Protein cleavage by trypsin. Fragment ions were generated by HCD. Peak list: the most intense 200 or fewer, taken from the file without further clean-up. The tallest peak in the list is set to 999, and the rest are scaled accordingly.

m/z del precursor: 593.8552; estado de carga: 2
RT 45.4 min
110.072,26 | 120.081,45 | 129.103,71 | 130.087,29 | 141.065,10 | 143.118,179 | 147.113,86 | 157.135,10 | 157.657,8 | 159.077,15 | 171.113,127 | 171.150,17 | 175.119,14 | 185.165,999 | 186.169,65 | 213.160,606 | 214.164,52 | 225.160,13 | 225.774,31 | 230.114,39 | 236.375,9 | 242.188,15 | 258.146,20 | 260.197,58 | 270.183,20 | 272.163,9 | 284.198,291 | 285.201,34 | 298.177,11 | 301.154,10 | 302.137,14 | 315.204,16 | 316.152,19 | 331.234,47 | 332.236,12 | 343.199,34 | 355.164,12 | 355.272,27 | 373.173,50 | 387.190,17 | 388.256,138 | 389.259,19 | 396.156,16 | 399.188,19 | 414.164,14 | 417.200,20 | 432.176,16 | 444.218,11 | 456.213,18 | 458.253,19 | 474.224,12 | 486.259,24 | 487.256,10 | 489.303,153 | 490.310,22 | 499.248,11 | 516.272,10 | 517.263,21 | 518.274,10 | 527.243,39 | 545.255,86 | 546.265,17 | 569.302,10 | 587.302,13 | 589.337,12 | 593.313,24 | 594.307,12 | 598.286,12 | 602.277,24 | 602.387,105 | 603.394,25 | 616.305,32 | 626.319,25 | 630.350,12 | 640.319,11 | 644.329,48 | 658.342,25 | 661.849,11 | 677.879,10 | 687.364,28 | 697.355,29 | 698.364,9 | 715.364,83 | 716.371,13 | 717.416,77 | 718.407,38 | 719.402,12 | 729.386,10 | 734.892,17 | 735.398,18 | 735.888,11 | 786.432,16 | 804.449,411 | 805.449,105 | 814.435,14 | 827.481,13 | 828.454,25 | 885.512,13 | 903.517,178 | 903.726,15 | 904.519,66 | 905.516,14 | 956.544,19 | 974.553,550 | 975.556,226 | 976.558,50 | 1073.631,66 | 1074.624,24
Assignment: VIAVSDITGAIK (prob. 0.70) or IVAVSDITGAIK (prob. 0.15)
Different peptides fit this precursor.
Observed mass: 1185.696 Da
Peaks accounted for for the first candidate:
m/z 129.10: y1-H2O
m/z 130.09: y1-NH3
m/z 141.07: TG-H2O internal
m/z 143.12: AV-CO internal
m/z 147.11: y1
m/z 159.08: TG internal
m/z 171.11: AV internal
m/z 185.17: a2
m/z 186.17: a2 iso1
m/z 213.16: b2
m/z 214.16: b2 iso1
m/z 230.11: TGA internal
m/z 242.19: y2-H2O
m/z 258.15: AVS internal
m/z 260.20: y2
m/z 272.16: ITG internal
m/z 284.20: b3
m/z 285.20: b3 iso1
m/z 302.14: VSD internal
m/z 316.15: SDI internal
m/z 331.23: y3
m/z 332.24: y3 iso1
m/z 343.20: ITGA internal
m/z 373.17: AVSD internal
m/z 387.19: DITG internal
m/z 388.26: y4
m/z 389.26: y4 iso1
m/z 417.20: SDIT internal
m/z 489.30: y5
m/z 490.31: y5 iso1
m/z 602.39: y6
m/z 603.39: y6 iso1
m/z 717.42: y7
m/z 786.43: y8-H2O
m/z 804.45: y8
m/z 805.45: y8 iso1
m/z 885.51: y9-H2O
m/z 903.52: y9
m/z 904.52: y9 iso1
m/z 905.52: y9 iso2
m/z 956.54: y10-H2O
m/z 974.55: y10
m/z 975.56: y10 iso1
m/z 976.56: y10 iso2